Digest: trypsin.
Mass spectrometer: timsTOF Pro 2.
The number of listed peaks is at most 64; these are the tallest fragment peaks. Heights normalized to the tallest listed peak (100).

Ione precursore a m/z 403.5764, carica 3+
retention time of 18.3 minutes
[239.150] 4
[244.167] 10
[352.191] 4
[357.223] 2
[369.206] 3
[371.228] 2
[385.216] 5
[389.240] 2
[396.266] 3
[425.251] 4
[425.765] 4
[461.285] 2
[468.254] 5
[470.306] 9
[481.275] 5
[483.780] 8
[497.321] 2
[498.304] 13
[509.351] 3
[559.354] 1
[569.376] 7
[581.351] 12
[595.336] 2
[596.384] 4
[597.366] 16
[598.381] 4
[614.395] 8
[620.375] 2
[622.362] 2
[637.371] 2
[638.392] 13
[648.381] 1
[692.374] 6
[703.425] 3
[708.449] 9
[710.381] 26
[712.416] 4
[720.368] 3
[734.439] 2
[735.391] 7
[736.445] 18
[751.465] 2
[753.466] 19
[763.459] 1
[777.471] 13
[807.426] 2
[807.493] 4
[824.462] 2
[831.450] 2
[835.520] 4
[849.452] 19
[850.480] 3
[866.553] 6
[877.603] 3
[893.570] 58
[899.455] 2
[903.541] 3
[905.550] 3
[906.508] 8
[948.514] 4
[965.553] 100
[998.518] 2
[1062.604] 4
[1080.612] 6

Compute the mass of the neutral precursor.
1207.707 Da = 3 × (m/z − 1.00728).

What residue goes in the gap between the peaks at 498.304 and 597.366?
The residue mass of valine (V) is 99.068, which matches the gap of 99.062.

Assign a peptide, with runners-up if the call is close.
- VREIVRPDPK, 99%

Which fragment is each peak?
239.150	b2-NH3
244.167	y2
357.223	a3
385.216	b3
425.765	b7++
468.254	internal VRPD
470.306	a4
481.275	b4-NH3
498.304	b4
569.376	a5
597.366	b5
736.445	b6-NH3
753.466	b6
948.514	b8-NH3
965.553	b8
1062.604	b9